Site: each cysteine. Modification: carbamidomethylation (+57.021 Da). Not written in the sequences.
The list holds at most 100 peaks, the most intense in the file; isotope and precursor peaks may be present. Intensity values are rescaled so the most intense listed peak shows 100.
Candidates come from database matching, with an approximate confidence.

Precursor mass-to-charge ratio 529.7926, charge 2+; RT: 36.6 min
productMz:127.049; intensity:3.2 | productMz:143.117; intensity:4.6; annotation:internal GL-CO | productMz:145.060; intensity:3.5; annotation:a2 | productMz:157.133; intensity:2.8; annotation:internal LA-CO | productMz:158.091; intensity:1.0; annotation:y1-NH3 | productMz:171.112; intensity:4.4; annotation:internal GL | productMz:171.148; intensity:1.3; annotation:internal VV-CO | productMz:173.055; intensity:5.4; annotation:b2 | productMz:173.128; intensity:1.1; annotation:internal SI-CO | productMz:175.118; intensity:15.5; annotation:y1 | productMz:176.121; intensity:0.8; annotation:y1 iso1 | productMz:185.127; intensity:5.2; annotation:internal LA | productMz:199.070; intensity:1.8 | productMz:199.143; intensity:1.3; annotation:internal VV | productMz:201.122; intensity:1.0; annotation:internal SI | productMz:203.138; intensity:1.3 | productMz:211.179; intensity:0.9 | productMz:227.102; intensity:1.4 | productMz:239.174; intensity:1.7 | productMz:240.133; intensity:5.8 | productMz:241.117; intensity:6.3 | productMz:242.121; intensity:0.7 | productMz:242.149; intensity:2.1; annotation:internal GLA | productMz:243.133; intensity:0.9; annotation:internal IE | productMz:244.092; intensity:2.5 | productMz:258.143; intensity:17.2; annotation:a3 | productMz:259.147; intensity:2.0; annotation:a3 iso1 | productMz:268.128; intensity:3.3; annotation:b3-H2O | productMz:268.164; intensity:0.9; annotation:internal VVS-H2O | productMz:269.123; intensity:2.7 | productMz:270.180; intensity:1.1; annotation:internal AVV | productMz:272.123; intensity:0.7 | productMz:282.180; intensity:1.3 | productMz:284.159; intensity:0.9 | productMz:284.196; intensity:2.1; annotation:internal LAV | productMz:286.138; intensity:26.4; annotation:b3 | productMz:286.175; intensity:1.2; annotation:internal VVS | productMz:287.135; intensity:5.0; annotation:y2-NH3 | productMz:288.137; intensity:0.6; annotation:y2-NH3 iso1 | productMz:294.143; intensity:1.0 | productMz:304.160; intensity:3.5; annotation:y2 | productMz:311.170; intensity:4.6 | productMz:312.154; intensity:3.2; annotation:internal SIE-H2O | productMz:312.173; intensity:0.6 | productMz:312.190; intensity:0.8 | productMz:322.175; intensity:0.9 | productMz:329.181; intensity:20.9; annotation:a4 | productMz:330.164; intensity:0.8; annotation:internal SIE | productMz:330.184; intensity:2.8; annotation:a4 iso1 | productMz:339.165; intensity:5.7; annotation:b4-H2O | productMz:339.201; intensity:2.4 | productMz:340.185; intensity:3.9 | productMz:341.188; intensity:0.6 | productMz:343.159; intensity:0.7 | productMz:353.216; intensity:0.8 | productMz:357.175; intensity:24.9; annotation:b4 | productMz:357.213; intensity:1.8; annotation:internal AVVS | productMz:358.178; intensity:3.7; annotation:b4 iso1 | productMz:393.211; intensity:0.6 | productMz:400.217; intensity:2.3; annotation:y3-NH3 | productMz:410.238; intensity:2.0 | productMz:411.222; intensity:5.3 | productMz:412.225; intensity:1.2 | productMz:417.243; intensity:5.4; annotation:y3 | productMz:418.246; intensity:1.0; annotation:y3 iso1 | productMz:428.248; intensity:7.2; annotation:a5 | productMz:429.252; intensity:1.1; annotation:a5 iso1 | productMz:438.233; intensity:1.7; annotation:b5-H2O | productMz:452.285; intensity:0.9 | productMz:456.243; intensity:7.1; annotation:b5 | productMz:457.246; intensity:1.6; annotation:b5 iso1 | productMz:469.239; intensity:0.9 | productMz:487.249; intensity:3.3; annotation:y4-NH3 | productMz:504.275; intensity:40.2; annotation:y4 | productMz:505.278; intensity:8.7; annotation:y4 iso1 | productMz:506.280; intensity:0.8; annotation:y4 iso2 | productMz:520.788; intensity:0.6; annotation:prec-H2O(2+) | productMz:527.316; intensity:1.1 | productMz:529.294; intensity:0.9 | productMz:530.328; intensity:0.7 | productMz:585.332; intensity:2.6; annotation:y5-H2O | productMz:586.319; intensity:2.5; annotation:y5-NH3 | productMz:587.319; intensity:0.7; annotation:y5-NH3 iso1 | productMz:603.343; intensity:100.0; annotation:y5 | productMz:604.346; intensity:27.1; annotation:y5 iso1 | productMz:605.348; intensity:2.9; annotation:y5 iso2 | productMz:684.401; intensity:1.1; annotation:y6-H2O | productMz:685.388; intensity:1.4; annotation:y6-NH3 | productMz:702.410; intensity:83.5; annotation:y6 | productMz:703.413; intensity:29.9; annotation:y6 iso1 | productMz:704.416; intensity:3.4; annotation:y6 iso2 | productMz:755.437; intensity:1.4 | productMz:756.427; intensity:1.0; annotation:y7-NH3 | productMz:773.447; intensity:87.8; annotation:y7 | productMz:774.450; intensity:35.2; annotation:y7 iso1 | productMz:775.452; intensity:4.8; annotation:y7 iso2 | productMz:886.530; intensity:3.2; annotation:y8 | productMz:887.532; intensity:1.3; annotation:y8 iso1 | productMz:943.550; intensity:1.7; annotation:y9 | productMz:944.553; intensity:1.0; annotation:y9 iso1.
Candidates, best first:
#1 N(+0.98)GLAVVSIER [almost certain]
Calculated monoisotopic mass: 1057.5768 Da
Explained intensity: 91%
Bonds covered: 9 of 9
Source protein: C4-type zinc ribbon domain-containing protein (Fjoh_0234, A5FNF0)

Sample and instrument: The sample material stems from Flavobacterium johnsoniae UW101. The sample: strain: UW101; material: soluble fraction; extract: SDS-PAGE gel bands, trypsin digest. Proteins were digested with trypsin. MS used: Orbitrap Fusion Lumos.